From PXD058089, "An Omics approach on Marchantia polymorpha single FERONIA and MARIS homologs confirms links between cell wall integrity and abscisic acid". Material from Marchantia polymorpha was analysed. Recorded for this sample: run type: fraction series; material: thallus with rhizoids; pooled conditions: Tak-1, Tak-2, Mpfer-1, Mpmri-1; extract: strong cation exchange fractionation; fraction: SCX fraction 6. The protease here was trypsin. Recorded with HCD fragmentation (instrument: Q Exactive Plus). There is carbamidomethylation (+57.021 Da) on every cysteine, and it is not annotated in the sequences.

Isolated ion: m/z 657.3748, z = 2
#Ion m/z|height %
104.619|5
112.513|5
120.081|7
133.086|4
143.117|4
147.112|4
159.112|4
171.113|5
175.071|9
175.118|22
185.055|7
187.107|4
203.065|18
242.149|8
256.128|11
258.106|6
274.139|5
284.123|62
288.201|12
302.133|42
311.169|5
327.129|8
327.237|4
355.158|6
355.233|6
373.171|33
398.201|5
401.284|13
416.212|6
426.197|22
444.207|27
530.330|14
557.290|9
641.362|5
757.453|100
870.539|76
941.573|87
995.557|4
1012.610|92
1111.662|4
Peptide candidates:
  DSVAAIVQEILR (99%)
PTMs: none; Formula: C57H100N16O19; Calculated monoisotopic mass: 1312.7351 Da; Precursor mass error: -0.0 ppm; Backbone bonds with an ion: 9 of 11; Source protein: Uncharacterized protein (AXG93_3483s1150, A0A176WCM8); Precursor neutral mass: 1312.735 Da; Residues whose order the peaks leave open: D1-S2, V7-Q8
Peak assignments:
143.117 VA-CO internal
159.112 SV-CO internal
171.113 VA internal
175.071 a2
175.118 y1
185.055 b2-H2O
187.107 SV internal
203.065 b2
242.149 VAA internal
258.106 QE internal
274.139 a3
284.123 b3-H2O
288.201 y2
302.133 b3
355.158 b4-H2O
355.233 VAAI internal
373.171 b4
401.284 y3
416.212 a5
426.197 b5-H2O
444.207 b5
530.330 y4
557.290 b6
641.362 y5-NH3
757.453 y6
870.539 y7
941.573 y8
1012.610 y9